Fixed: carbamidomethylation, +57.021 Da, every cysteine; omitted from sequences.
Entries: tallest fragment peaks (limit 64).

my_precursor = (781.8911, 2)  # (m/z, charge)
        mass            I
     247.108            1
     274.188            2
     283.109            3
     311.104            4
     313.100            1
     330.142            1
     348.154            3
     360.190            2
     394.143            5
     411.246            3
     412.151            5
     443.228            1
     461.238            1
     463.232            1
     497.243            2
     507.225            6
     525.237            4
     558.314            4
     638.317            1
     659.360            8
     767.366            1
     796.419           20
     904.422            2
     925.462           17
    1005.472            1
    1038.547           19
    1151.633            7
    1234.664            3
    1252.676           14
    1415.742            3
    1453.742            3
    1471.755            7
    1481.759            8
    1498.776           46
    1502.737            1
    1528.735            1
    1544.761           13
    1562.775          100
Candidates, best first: {"M[+15.9949]YTILEHTFHVR": 0.99}
Modifications: oxidation on M1; Monoisotopic mass: 1561.7711 Da; Precursor error: -2.2 ppm; Matched intensity: 74%; Cleavages seen: 10 of 11; Taxon: Mus musculus; Stretches of unproven order: V11-R12
Fragment assignments:
1562.78  precursor
796.42  y6
1038.55  y8
925.46  y7
1252.68  y10
659.36  y5
1151.63  y9
507.23  b4-H2O
412.15  b3
394.14  b3-H2O
525.24  b4
311.10  b2
558.31  y4
283.11  a2
411.25  y3
1234.66  y10-H2O
348.15  b3-CH4SO
1415.74  y11
497.24  a4
904.42  b7
274.19  y2
463.23  y7^2
1005.47  b8
247.11  b2-CH4SO
638.32  b5
767.37  b6
461.24  b4-CH4SO

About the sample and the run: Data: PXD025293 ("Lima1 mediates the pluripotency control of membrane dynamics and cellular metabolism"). The specimen is from Mus musculus. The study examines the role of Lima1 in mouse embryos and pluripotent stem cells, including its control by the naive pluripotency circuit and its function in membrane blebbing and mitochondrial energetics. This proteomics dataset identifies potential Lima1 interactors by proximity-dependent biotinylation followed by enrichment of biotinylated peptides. Protease for the digest: trypsin. Data acquired on timsTOF Pro. Where isotope peaks gave a fragment's charge, it was converted to its singly charged m/z.